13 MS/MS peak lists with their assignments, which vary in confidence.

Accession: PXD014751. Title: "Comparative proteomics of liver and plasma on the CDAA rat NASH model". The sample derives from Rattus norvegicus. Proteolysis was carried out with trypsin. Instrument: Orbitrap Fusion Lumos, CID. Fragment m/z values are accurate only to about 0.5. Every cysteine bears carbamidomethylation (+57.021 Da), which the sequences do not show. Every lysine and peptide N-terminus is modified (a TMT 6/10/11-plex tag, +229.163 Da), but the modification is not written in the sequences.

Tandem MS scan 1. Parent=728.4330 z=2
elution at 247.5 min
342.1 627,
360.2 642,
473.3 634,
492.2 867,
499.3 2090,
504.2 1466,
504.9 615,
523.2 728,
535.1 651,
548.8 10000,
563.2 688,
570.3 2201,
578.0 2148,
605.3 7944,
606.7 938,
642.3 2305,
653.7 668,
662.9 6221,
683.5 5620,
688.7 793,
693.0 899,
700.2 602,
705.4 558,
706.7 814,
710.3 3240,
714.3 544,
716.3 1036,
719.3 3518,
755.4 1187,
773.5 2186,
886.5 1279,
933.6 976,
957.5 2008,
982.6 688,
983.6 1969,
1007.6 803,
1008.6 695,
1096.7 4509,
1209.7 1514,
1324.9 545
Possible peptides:
- IGVAIGDQILDL (0.99)
Modifications: only the fixed ones | Calculated mass: 1454.8547 Da | Error: -2.3 ppm | Peptide ends: one end was not made by the enzyme | Residues the ladder does not order: I1-V3, D7-Q8
Labelled peaks: 342.1 y(3)-H2O, 360.2 y(3), 473.3 y(4), 499.3 b(3), 570.3 b(4), 683.5 b(5), 716.3 y(6), 719.3 precursor-H2O^2, 755.4 y(7)-H2O, 773.5 y(7), 886.5 y(8), 957.5 y(9), 983.6 b(8), 1096.7 b(9), 1209.7 b(10), 1324.9 b(11)

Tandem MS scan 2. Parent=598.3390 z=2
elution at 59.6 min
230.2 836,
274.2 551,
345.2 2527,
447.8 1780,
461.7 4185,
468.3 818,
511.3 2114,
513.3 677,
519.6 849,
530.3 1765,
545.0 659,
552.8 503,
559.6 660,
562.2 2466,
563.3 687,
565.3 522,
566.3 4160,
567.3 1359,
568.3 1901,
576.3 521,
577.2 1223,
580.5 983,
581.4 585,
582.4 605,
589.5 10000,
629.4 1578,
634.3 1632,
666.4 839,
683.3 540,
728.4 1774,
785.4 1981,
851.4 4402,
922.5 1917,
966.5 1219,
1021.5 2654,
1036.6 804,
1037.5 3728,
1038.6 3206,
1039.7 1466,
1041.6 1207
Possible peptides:
- N[Deamidated]GQVVGHVR (0.99)
Modifications: deamidation on N1 | Calculated mass: 1194.6672 Da | Error: -3.1 ppm | Residues the ladder does not order: G2-Q3
Labelled peaks: 274.2 y(2), 345.2 b(1), 461.7 b(7)^2, 468.3 y(4), 511.3 b(8)^2, 513.3 b(3)-NH3, 530.3 b(3), 567.3 y(5), 589.5 precursor-H2O^2, 629.4 b(4), 666.4 y(6), 728.4 b(5), 785.4 b(6), 851.4 y(8), 922.5 b(7), 1021.5 b(8)

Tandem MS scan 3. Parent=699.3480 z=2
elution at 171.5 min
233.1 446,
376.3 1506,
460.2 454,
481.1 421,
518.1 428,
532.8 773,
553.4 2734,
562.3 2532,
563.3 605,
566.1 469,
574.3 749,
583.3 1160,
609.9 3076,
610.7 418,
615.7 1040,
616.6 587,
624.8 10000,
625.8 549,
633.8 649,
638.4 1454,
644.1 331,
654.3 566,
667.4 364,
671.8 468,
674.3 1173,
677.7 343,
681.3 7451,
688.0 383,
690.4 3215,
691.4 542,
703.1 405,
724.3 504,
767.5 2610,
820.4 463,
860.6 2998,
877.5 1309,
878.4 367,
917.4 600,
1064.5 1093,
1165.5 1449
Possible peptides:
- NACVDQFTTL (0.75)
Labelled peaks: 233.1 y(2), 481.1 y(4), 674.3 b(4), 690.4 precursor-H2O^2, 724.3 y(6), 917.4 b(6), 1064.5 b(7), 1165.5 b(8)

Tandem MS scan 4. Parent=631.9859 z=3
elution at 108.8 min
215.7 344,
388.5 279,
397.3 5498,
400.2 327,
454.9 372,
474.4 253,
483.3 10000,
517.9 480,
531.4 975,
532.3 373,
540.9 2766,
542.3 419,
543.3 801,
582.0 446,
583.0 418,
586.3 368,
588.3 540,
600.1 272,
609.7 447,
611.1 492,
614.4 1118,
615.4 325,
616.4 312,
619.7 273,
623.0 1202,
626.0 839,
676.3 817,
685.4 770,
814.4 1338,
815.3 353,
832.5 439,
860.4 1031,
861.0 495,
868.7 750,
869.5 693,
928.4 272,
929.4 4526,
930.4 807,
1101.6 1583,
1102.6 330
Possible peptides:
- AIEAAEN[Deamidated]GDFSEVRR (0.98)
Modifications: deamidation on N7 | Calculated mass: 1892.9431 Da | Error: -3.8 ppm | Residues the ladder does not order: A1-E3, F10-E12, V13-R14
Labelled peaks: 215.7 y(3)^2, 397.3 y(6)^2, 454.9 y(7)^2, 474.4 y(8)-H2O^2, 483.3 y(8)^2, 540.9 y(9)^2, 543.3 b(3), 614.4 b(4), 615.4 b(4) M+1, 626.0 precursor-H2O^3, 676.3 y(12)^2, 685.4 b(5), 814.4 b(6), 815.3 b(6) M+1, 860.4 b(14)^2, 929.4 b(7), 930.4 b(7) M+1, 1101.6 b(9), 1102.6 b(9) M+1

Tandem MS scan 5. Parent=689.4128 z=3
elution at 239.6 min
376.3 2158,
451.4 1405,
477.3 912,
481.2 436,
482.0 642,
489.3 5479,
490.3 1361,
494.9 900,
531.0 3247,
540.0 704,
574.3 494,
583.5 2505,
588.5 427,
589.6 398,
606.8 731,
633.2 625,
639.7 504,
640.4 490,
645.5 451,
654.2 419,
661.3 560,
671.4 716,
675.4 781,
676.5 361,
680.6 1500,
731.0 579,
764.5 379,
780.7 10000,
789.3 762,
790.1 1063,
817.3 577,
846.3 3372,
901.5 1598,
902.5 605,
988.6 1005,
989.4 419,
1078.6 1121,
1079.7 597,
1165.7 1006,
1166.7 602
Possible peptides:
- IAGFFLTVSPESVLK (0.90)
Modifications: only the fixed ones | Calculated mass: 2065.2229 Da | Error: -3.1 ppm | Peptide ends: one end was not made by the enzyme | Residues the ladder does not order: I1-V8, P10-E11
Labelled peaks: 376.3 y(1), 451.4 y(6)^2, 489.3 y(2), 494.9 y(7)^2, 531.0 b(8)-H2O^2, 540.0 b(8)^2, 574.3 b(9)-H2O^2, 583.5 b(9)^2, 588.5 y(3), 675.4 y(4), 676.5 y(4) M+1, 731.0 b(12)-H2O^2, 780.7 b(13)-H2O^2, 846.3 b(14)^2, 901.5 y(6), 902.5 y(6) M+1, 988.6 y(7), 989.4 y(7) M+1, 1078.6 b(8), 1079.7 b(8) M+1, 1165.7 b(9), 1166.7 b(9) M+1

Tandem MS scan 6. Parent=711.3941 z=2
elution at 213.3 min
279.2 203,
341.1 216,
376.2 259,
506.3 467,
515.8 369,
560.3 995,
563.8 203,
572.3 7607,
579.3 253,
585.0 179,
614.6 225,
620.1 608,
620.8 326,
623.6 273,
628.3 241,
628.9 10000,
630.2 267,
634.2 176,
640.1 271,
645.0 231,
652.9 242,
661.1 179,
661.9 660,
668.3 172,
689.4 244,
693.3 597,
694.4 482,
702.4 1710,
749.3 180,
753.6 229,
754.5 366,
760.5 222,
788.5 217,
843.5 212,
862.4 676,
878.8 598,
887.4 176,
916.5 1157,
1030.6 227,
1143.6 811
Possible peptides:
- ATETQGVNLLF (0.75)
Labelled peaks: 279.2 y(2), 506.3 y(4), 702.4 precursor-H2O^2, 760.5 b(5), 916.5 b(7), 1030.6 b(8), 1143.6 b(9)

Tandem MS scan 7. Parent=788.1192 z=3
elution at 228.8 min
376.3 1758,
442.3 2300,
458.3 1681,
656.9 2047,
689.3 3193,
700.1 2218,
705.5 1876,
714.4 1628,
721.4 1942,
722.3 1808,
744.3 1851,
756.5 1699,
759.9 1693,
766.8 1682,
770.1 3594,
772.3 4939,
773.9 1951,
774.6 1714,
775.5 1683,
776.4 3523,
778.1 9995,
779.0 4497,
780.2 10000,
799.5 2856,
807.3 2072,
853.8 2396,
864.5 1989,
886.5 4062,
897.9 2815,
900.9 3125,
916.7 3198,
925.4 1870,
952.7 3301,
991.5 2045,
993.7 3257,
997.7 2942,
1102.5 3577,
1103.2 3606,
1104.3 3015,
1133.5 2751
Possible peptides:
- LDYWLAYETIMKK isolated at M+1 (0.99)
Modifications: only the fixed ones | Calculated mass: 2360.3423 Da | Residues the ladder does not order: L1-D2, Y3-W4, Y7-I10, M11-K12
Labelled peaks: 376.3 y(1), 458.3 b(2), 721.4 y(8)^2, 778.1 y(9)^2, 807.3 b(4), 864.5 y(3), 952.7 y(11)^2, 991.5 b(6), 993.7 b(12)^2

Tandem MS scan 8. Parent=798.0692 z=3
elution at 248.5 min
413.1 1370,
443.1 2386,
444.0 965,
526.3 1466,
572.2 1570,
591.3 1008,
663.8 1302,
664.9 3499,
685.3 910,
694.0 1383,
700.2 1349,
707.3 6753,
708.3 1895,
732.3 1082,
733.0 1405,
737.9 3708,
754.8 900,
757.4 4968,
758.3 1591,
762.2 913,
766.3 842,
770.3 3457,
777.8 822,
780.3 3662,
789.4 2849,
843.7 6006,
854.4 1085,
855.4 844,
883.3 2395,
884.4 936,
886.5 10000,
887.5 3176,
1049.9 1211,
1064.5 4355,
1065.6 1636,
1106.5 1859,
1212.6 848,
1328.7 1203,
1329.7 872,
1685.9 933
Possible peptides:
- LDVTVEPSEEPLFPADELY (0.90)
Modifications: only the fixed ones | Calculated mass: 2391.1936 Da | Error: -3.3 ppm | Peptide ends: one end was not made by the enzyme | Residues the ladder does not order: L1-V5, P7-E10, P11-L12, P14-E17
Labelled peaks: 591.3 b(9)-H2O^2, 664.9 b(10)^2, 707.3 y(6), 708.3 y(6) M+1, 757.4 b(5), 758.3 b(5) M+1, 770.3 b(12)^2, 843.7 b(13)^2, 854.4 y(7), 886.5 b(6), 887.5 b(6) M+1, 1049.9 b(17)^2, 1064.5 y(9), 1065.6 y(9) M+1, 1106.5 b(18)^2, 1328.7 b(10), 1329.7 b(10) M+1, 1685.9 b(13)

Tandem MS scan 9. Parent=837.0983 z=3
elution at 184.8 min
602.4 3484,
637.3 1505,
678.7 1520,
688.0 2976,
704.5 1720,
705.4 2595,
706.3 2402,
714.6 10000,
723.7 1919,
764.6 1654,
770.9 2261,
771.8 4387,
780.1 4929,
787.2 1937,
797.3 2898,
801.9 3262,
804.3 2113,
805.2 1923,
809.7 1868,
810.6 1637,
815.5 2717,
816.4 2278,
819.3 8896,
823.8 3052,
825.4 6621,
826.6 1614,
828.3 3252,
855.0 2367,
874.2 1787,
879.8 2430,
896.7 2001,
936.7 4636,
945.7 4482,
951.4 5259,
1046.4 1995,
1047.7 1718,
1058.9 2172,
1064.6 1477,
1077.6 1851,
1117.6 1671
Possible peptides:
- IVNDNPYGNGTAIFTTN[Deamidated]GAIAR (0.50)
Labelled peaks: 602.4 y(6), 688.0 b(11)^2, 704.5 y(14)^2, 714.6 b(12)-H2O^2, 770.9 b(13)-H2O^2, 780.1 b(13)^2, 804.3 y(8), 945.7 b(16)-H2O^2, 951.4 y(9), 1064.6 y(10)

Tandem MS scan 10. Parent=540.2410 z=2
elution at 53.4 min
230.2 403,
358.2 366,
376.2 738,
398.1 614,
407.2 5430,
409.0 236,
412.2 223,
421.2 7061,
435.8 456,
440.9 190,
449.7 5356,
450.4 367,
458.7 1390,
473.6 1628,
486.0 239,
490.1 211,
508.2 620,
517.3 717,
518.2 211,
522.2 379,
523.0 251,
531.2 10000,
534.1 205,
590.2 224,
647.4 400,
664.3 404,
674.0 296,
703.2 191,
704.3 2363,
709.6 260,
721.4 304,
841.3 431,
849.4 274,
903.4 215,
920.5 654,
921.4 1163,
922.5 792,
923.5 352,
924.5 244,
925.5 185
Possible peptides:
- EACGGHGY (0.99)
Modifications: only the fixed ones | Calculated mass: 1078.4705 Da | Error: -2.8 ppm | Peptide ends: one end was not made by the enzyme | Residues the ladder does not order: A2-C3
Labelled peaks: 358.2 y(3)-H2O, 376.2 y(3), 412.2 b(2)-H2O, 421.2 b(6)^2, 449.7 b(7)^2, 490.1 y(5), 531.2 precursor-H2O^2, 590.2 b(3), 647.4 b(4), 703.2 y(7)-H2O, 704.3 b(5), 721.4 y(7), 841.3 b(6)

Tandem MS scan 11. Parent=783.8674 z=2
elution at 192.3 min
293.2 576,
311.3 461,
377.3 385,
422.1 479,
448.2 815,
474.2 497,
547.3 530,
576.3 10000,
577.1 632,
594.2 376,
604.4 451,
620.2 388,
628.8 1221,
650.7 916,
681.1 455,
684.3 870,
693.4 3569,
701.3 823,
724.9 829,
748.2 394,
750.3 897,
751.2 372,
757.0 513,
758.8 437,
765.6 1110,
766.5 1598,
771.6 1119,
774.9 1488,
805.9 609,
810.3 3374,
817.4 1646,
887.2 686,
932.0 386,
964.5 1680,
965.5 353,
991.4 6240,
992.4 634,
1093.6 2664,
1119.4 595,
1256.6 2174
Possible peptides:
- FAQPGSFEYEY (0.99)
Modifications: only the fixed ones | Calculated mass: 1565.7241 Da | Error: -2.5 ppm | Peptide ends: one end was not made by the enzyme | Residues the ladder does not order: P4-S6, E10-Y11
Labelled peaks: 293.2 y(2)-H2O, 311.3 y(2), 377.3 b(1), 448.2 b(2), 474.2 y(3), 576.3 b(3), 750.3 y(5), 751.2 y(5) M+1, 774.9 precursor-H2O^2, 817.4 b(6), 964.5 b(7), 965.5 b(7) M+1, 991.4 y(8), 992.4 y(8) M+1, 1093.6 b(8), 1119.4 y(9), 1256.6 b(9)

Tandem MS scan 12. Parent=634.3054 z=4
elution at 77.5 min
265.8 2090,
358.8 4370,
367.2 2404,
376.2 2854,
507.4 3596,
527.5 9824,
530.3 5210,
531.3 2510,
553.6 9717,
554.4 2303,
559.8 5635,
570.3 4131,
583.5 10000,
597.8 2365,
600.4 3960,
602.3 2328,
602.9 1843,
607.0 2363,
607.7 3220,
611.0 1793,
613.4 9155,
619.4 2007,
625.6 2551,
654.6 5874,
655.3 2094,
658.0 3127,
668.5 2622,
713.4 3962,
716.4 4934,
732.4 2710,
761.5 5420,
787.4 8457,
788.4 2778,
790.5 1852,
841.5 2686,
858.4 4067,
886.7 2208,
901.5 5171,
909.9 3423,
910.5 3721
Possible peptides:
- SNLGADAPHQN[Deamidated]GECHPNEK (0.95)
Modifications: deamidation on N11 | Calculated mass: 2533.2021 Da | Error: -3.8 ppm | Residues the ladder does not order: S1-D6, H9-Q10, G12-E13, N17-E18
Labelled peaks: 358.8 y(4)^2, 376.2 y(1), 507.4 y(6)^2, 527.5 y(11)^3, 559.8 y(12)^3, 600.4 y(8)^2, 607.0 b(15)^3, 611.0 b(10)^2, 619.4 y(3), 655.3 b(5)-NH3, 658.0 y(9)^2, 668.5 b(11)^2, 716.4 y(4), 761.5 b(13)^2, 787.4 b(6), 788.4 b(6) M+1, 790.5 y(11)^2, 841.5 b(14)^2, 858.4 b(7), 909.9 b(15)^2

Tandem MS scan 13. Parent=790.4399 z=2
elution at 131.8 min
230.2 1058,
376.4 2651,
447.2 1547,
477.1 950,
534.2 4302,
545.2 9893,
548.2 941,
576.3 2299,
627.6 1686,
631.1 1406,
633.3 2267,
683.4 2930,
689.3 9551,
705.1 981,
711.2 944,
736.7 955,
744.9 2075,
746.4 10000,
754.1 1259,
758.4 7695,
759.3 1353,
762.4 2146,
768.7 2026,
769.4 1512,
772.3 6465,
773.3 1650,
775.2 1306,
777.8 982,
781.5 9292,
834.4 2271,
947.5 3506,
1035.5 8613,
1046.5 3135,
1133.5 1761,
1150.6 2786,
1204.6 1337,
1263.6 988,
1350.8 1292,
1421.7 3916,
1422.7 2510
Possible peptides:
- SLDCEIVSAK (0.99)
Modifications: only the fixed ones | Calculated mass: 1578.8693 Da | Error: -2.6 ppm | Peptide ends: one end was not made by the enzyme | Residues the ladder does not order: C4-E5
Labelled peaks: 376.4 y(1), 447.2 y(2), 534.2 y(3), 545.2 b(3), 576.3 y(8)^2, 633.3 y(4), 746.4 y(5), 781.5 precursor-H2O^2, 834.4 b(5), 947.5 b(6), 1035.5 y(7), 1046.5 b(7), 1133.5 b(8), 1150.6 y(8), 1204.6 b(9), 1263.6 y(9)